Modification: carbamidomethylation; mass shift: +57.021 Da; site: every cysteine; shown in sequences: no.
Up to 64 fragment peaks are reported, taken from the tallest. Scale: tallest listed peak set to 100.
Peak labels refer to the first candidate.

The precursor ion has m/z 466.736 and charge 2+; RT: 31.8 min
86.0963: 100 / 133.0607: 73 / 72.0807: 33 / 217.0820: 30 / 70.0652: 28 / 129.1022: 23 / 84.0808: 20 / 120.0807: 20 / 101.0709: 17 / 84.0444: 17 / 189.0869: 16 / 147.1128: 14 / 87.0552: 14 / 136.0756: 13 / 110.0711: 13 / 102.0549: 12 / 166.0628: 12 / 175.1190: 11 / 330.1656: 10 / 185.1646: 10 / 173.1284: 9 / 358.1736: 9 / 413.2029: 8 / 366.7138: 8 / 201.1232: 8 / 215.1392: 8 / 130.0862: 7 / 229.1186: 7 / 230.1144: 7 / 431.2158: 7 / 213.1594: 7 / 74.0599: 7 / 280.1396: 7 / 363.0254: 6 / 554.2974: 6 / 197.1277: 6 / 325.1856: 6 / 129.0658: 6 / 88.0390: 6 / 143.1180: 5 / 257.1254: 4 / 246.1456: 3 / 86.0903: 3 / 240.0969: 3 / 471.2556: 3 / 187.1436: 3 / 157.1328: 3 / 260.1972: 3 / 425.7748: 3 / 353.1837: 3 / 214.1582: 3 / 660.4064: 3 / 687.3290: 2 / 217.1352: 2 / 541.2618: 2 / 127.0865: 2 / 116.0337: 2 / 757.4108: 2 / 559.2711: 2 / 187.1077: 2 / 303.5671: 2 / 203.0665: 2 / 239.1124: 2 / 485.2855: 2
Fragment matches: 74.06 (T immonium), 84.04 (E-H2O immonium), 86.10 (L/I immonium), 87.06 (N immonium), 101.07 (Q immonium), 102.05 (E immonium), 116.03 (y1-NH3+), 133.06 (y1+), 189.09 (a2+), 217.08 (b2+), 229.12 (y2-NH3+), 246.15 (y2+), 330.17 (b3+), 358.17 (internal-TQQ), 413.20 (b4-H2O+), 431.22 (b4+), 471.26 (internal-LTQQ), 541.26 (b5-H2O+), 559.27 (b5+), 687.33 (b6+)
Candidates:
#1 SELTQQLN (prob. 99%)
Monoisotopic mass: 931.4611 Da; Bonds covered: 6 of 7; Protein: Apolipoprotein A-IV (APOA4, P06727); Protein's organism: Homo sapiens; Neutral mass: 931.457 Da; Peptide ends: one end was not made by the enzyme; Order taken from the database: S1-E2

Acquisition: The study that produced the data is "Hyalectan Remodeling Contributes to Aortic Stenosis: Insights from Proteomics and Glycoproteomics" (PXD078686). organism=Homo sapiens. Sample conditions: material: aortic valve leaflet; extract: 4 M guanidine hydrochloride extract (core matrisome), deglycosylated. Protease: trypsin. Which instrument and fragmentation? Q Exactive HF and HCD.